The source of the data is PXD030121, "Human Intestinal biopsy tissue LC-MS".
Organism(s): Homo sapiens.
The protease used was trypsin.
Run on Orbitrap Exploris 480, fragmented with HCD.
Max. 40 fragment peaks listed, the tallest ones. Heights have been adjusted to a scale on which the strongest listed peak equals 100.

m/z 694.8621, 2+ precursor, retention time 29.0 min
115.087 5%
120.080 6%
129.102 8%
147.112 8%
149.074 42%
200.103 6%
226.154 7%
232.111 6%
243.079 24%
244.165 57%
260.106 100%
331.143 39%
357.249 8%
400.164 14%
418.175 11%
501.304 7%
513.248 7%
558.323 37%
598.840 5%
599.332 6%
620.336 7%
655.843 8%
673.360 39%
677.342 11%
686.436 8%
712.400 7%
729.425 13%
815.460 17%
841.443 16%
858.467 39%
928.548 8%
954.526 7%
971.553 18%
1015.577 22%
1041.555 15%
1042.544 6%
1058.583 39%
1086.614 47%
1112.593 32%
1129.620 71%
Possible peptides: {"MQASIEK[Carbamyl]GGSLPK": "90%"}
Modifications: carbamylation on K7
Theoretical neutral mass: 1387.7130 Da
Precursor mass error: -2.4 ppm
Cleavages seen: 10 of 12
Protein match: Nucleophosmin (NPM1, P06748)
Position in protein: 251-263
Measured neutral mass: 1387.710 Da
Order not fixed by the main ion series: M1-Q2, G9-S10
Fragment ions: [(260.106, "b2"), (1129.620, "y11"), (244.165, "y2"), (858.467, "y8"), (1058.583, "y10"), (331.143, "b3"), (558.323, "y6"), (1112.593, "y11-NH3"), (243.079, "b2-NH3"), (971.553, "y9"), (841.443, "y8-NH3"), (1041.555, "y10-NH3"), (400.164, "b4-H2O"), (729.425, "y7"), (418.175, "b4"), (147.112, "y1"), (357.249, "y3"), (129.102, "y1-H2O"), (513.248, "b5-H2O"), (226.154, "y2-H2O"), (954.526, "y9-NH3"), (620.336, "y12-H2O++"), (501.304, "y5"), (712.400, "y7-NH3"), (200.103, "int. QA"), (232.111, "a2")]